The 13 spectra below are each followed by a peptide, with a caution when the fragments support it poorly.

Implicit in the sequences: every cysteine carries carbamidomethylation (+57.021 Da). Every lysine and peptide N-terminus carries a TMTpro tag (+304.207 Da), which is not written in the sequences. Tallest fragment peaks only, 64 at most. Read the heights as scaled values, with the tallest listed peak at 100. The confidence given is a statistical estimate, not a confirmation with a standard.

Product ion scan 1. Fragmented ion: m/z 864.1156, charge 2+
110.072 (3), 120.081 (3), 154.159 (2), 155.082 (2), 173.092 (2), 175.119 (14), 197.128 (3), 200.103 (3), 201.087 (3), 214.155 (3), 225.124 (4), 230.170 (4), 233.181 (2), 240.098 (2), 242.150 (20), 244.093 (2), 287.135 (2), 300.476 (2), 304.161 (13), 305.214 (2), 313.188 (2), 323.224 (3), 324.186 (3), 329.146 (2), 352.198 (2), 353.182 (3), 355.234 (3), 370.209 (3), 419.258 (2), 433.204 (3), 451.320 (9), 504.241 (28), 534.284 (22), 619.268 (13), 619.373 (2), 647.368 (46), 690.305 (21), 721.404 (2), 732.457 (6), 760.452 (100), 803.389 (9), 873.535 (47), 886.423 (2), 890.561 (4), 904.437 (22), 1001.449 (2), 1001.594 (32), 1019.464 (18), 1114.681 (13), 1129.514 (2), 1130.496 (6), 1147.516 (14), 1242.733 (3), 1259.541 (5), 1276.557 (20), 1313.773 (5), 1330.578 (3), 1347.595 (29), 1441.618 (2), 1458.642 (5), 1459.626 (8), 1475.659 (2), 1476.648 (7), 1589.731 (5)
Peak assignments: no ion series assigned
Hits: unassigned

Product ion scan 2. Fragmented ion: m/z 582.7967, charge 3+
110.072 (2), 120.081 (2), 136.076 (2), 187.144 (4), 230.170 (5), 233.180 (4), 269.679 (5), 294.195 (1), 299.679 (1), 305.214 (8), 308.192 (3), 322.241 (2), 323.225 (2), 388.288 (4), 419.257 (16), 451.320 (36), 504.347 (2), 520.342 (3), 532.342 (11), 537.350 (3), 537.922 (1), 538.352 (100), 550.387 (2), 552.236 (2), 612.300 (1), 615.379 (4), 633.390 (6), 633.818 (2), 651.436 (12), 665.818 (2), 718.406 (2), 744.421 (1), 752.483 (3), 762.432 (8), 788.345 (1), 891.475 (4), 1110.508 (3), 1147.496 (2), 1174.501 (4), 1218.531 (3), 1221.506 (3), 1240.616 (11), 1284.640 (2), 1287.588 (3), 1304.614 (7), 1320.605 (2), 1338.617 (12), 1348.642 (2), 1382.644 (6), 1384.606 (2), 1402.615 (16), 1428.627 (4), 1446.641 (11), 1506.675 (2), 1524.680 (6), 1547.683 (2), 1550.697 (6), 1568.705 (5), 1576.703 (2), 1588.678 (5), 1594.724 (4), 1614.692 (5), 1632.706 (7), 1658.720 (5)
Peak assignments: no ion series assigned
Hits: no confident match

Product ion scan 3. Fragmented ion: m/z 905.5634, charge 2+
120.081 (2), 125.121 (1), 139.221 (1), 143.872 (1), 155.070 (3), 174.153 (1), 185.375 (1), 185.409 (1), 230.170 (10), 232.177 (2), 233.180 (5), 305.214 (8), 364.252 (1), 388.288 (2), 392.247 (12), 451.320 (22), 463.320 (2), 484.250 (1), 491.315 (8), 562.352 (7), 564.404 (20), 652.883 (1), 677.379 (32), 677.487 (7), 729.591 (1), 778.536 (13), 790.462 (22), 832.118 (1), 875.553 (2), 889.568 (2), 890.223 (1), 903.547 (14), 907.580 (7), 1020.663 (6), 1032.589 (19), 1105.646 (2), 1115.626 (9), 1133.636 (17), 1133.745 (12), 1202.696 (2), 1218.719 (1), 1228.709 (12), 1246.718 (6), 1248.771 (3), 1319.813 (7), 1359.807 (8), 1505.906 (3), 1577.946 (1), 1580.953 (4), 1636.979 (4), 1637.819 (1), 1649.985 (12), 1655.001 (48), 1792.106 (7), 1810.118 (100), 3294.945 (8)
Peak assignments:
ion	m/z
y1 +K	451.32
y2 +L	564.40
y3 +L	677.49
y4 +T	778.54
y7 +RAQ	1133.75
b6	1032.59
b7 +T	1133.64
b8 +L	1246.72
b9 +L	1359.81
y5-NH3	889.57
b7-H2O	1115.63
b8-H2O	1228.71
a7	1105.65
parent	1810.12
cleaved tag	305.21
Hits: {"IMQRAQTLLK": "80%"}

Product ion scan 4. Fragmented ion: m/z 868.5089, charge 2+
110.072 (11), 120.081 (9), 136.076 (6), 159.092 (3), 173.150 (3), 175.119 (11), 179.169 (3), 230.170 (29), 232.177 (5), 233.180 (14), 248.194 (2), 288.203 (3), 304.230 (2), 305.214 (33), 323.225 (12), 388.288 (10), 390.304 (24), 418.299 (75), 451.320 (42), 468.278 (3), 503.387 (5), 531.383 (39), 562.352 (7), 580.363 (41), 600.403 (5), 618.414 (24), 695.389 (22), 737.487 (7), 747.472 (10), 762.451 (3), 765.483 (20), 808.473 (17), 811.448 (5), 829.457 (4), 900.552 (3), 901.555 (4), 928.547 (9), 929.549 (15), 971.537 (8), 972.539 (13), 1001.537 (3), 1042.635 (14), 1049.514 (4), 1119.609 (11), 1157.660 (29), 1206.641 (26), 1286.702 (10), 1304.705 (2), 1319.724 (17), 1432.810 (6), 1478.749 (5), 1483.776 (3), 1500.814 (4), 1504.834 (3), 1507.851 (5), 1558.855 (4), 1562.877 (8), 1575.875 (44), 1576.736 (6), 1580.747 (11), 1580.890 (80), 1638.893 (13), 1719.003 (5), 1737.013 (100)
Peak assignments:
ion	m/z
y1 +K	451.32
y2 +E	580.36
y3 +D	695.39
y4 +L	808.47
y5 +Y	971.54
b1 +L	418.30
b2 +I	531.38
b3 +S	618.41
b4 +F	765.48
b5 +Y	928.55
y2-H2O	562.35
b3-H2O	600.40
b4-H2O	747.47
a1	390.30
a2	503.39
a4	737.49
a5	900.55
immonium F	120.08
immonium Y	136.08
cleaved tag	305.21
Hits: {"LISFYLDEK": "99%"}

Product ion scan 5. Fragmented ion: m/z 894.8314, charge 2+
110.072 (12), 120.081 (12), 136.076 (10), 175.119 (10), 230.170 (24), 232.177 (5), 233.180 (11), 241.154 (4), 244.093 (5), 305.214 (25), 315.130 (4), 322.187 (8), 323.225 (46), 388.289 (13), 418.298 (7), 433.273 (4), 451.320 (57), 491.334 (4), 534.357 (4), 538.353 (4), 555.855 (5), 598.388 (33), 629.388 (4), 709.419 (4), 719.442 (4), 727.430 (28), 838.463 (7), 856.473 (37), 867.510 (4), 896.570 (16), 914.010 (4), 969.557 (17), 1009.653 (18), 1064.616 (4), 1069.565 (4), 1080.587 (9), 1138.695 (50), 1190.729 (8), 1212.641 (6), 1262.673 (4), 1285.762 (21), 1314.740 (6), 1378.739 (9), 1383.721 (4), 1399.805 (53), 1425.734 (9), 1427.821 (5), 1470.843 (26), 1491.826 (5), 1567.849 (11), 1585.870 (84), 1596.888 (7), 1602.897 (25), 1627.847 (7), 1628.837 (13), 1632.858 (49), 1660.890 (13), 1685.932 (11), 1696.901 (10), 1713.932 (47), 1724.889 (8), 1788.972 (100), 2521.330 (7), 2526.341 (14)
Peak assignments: no ion series assigned
Hits: no confident match

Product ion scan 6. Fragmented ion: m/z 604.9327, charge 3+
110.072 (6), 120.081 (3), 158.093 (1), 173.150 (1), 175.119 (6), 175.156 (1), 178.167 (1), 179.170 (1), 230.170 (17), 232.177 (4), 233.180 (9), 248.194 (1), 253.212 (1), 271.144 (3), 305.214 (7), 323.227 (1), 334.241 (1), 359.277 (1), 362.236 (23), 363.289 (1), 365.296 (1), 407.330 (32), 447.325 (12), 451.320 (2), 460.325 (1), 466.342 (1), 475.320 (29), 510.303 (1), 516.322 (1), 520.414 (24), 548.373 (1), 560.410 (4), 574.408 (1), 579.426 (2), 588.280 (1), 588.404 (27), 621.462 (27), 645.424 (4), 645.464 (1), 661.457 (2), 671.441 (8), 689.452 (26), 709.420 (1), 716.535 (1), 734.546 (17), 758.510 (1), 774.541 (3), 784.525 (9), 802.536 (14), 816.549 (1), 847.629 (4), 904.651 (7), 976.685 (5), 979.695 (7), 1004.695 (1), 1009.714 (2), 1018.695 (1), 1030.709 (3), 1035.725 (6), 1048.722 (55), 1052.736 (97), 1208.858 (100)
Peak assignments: no ion series assigned
Hits: unidentified

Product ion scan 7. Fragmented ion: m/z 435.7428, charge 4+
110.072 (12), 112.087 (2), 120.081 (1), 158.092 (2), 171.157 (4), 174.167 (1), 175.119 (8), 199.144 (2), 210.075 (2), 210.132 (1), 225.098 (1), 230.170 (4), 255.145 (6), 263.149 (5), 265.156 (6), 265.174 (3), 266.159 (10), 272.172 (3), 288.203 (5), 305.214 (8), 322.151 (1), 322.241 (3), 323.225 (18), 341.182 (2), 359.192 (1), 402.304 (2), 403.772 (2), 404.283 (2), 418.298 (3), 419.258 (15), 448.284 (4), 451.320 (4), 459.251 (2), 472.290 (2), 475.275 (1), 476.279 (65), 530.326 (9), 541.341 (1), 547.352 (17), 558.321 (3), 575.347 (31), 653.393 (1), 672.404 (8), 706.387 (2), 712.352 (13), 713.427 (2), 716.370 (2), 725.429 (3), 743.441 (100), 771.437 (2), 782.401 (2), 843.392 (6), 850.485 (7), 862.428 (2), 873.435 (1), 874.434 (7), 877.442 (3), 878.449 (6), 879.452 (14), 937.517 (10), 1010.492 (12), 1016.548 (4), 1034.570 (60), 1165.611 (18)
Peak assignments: no ion series assigned
Hits: none found

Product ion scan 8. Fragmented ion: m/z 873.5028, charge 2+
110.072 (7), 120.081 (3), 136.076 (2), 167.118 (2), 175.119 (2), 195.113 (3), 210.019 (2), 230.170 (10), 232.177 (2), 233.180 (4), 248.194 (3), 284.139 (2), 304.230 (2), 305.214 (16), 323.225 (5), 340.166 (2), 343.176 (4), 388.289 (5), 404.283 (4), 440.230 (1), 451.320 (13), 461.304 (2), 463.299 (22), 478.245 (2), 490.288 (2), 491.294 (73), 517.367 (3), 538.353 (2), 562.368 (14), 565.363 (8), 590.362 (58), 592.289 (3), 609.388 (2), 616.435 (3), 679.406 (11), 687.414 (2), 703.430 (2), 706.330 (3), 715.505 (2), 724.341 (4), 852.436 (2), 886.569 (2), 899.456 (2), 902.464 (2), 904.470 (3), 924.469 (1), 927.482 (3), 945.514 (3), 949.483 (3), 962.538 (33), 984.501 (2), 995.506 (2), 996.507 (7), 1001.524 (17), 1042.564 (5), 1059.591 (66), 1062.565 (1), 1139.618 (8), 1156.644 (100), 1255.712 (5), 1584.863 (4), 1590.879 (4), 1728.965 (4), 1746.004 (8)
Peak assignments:
ion	m/z
y1 +K	451.32
y2 +N	565.36
y3 +N	679.41
y5 +PW	962.54
y6 +P	1059.59
y7 +P	1156.64
y8 +V	1255.71
b1 +W	491.29
b2 +V	590.36
b3 +P	687.41
y5-NH3	945.51
y6-NH3	1042.56
y7-NH3	1139.62
a1	463.30
a2	562.37
parent	1746.00
int. PP-CO	167.12
int. PP	195.11
int. PW	284.14
int. PPPW	478.25
int. PPPWN	592.29
int. PPPWNN	706.33
cleaved tag	305.21
Hits: {"WVPPPWNNK": "95%"}

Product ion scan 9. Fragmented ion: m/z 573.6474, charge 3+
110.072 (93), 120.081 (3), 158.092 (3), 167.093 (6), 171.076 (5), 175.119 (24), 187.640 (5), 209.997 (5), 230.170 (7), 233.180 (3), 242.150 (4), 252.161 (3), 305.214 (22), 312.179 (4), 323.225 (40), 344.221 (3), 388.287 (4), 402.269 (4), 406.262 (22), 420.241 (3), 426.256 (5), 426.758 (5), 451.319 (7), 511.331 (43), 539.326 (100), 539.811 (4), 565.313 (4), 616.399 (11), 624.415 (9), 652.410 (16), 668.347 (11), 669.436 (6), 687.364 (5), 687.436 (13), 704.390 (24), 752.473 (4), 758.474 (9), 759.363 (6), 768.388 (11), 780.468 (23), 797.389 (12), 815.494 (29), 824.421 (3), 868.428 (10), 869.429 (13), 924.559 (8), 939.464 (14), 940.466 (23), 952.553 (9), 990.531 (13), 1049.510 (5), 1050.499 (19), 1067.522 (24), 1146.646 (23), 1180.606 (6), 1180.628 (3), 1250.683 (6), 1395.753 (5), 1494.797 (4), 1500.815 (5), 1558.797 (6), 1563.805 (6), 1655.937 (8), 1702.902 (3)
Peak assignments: no ion series assigned
Hits: no peptide assigned

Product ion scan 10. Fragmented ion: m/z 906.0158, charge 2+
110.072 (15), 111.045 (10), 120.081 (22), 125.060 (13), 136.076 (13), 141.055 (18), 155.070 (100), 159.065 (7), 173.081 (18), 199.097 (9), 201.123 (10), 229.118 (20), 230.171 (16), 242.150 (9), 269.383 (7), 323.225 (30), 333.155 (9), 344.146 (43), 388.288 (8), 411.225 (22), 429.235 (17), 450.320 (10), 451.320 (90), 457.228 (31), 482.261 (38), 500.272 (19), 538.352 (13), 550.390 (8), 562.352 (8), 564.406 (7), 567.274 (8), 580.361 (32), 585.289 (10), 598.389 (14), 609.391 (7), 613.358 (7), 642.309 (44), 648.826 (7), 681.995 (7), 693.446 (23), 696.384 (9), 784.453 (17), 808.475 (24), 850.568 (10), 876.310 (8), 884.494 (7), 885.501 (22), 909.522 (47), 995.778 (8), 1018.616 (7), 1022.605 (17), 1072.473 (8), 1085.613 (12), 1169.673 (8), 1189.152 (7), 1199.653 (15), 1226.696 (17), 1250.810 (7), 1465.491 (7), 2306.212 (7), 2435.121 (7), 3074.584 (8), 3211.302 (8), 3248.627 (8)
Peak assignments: no ion series assigned
Hits: none found

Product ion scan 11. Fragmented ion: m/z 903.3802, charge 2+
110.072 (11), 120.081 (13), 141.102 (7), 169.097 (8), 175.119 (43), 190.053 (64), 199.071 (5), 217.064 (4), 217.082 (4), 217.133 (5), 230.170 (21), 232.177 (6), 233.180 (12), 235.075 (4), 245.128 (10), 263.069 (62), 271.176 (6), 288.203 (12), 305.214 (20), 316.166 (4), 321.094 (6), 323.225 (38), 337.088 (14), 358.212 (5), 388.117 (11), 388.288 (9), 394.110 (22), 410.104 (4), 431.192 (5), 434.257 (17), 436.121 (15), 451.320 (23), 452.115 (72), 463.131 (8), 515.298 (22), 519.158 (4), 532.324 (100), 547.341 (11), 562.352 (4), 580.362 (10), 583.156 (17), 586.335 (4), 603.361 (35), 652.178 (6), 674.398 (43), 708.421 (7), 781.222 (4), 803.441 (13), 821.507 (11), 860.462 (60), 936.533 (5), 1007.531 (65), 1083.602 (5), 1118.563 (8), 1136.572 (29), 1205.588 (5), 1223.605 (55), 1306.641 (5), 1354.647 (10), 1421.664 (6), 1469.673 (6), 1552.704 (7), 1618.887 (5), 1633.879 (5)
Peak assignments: no ion series assigned
Hits: none found

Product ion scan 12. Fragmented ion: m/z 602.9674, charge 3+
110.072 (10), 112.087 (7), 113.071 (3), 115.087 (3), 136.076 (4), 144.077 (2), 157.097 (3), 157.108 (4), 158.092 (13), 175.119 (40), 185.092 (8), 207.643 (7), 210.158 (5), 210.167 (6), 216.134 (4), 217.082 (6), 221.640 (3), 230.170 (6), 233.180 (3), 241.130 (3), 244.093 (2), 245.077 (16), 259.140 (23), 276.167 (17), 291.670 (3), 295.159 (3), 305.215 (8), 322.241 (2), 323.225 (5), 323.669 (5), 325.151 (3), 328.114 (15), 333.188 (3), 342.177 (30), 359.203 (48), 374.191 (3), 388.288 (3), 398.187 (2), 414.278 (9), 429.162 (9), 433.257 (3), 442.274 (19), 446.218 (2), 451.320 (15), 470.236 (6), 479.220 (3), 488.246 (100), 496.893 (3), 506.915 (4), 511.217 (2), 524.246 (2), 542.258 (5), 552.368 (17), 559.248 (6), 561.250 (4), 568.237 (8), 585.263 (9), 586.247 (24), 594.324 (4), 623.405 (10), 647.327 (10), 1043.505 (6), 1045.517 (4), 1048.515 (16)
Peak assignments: no ion series assigned
Hits: no reliable match

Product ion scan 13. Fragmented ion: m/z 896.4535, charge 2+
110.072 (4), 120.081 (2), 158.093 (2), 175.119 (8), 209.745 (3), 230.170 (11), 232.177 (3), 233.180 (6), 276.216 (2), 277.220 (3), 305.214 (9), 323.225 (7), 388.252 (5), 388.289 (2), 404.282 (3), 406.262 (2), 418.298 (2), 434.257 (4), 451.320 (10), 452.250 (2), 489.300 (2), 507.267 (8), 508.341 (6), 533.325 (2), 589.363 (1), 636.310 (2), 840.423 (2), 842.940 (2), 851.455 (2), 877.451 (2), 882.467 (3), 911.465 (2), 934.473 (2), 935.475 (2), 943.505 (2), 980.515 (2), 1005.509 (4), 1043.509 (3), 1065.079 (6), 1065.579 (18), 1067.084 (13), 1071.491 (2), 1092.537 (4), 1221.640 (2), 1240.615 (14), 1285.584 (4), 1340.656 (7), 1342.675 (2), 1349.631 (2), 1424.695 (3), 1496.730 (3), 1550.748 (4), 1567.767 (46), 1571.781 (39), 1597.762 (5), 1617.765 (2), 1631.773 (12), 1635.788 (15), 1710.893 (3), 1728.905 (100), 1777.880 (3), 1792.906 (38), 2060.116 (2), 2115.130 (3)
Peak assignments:
ion	m/z
y1 +R	175.12
y4 +FGQ	507.27
y5 +E	636.31
y8 +GAI	877.45
y9 +G	934.47
y10 +A	1005.51
y11 +S	1092.54
y13 +TF	1340.66
b1 +M[Oxidation]	452.25
b8	1043.51
y1-NH3	158.09
b2-CH4SO	489.30
b5-H2O	840.42
b6-CH4SO	851.46
b10-CH4SO	1221.64
immonium F	120.08
cleaved tag	305.21
Hits: {"M[Oxidation]TFSAGGAIEFGQR": "90%"}

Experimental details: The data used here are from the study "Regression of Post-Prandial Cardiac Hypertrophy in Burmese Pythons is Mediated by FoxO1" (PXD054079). Sample from Python bivittatus. The digestion used trypsin. Run on Q Exactive HF-X. Fragment m/z values are singly charged equivalents where a charge could be assigned, and as recorded otherwise.